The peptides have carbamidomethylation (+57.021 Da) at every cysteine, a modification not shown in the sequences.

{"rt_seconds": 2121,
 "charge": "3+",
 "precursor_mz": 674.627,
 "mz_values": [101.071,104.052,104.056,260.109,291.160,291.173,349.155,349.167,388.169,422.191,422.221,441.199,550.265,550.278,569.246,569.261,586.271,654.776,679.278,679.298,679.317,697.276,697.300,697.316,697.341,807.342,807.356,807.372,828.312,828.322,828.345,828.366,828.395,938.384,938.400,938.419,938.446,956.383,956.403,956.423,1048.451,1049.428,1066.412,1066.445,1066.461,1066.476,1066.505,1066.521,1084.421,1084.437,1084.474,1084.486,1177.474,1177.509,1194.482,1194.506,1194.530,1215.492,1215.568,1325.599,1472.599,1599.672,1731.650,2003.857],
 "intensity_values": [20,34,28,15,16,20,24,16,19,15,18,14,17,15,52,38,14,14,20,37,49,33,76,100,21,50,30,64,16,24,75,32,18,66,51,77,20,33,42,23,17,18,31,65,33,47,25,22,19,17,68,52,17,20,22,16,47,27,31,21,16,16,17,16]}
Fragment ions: 697.316 (b(6)+), 828.345 (b(7)+), 1084.474 (b(9)+), 938.384 (b(16)++), 807.372 (y(7)+), 569.246 (b(5)+), 938.400 (y(8)+), 679.317 (y(6)+), 1194.530 (y(10)+), 956.403 (b(8)+), 679.298 (b(6)-H2O+), 104.052 (immonium M), 1066.461 (y(9)+), 1215.492 (b(10)+), 349.155 (b(6)++), 1177.509 (y(10)-NH3+), 101.071 (immonium Q), 1049.428 (y(9)-NH3+), 1048.451 (y(9)-H2O+), 550.265 (y(5)+), 1472.599 (b(12)+), 654.776 (y(11)-NH3++), 441.199 (b(4)+)
Rank 1: HATMQQMQQMQEQMGSK
P(correct): 99%
Formula: C79H132N26O28S4
Calculated monoisotopic mass: 2020.8587 Da
Matched intensity: 45%
Bonds covered: 10 of 16
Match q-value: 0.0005
Order taken from the database: H1-M4, Q13-S16

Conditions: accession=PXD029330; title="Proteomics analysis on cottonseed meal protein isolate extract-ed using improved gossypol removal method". Taxon: Gossypium hirsutum. Alkaline protein extraction and acid precipitation, then 0.34 M phosphoric acid in 95% ethanol gossypol removal. Filter-based trypsin digestion. Nano-LC C18, 75 min gradient, TripleTOF 6600 data-dependent acquisition, top 30 precursors. Recorded for this sample: material: cottonseed meal protein isolate; treatment: gossypol removal (phosphoric acid in ethanol). Peptides were produced with trypsin as the protease. The peptides were measured on TripleTOF 6600.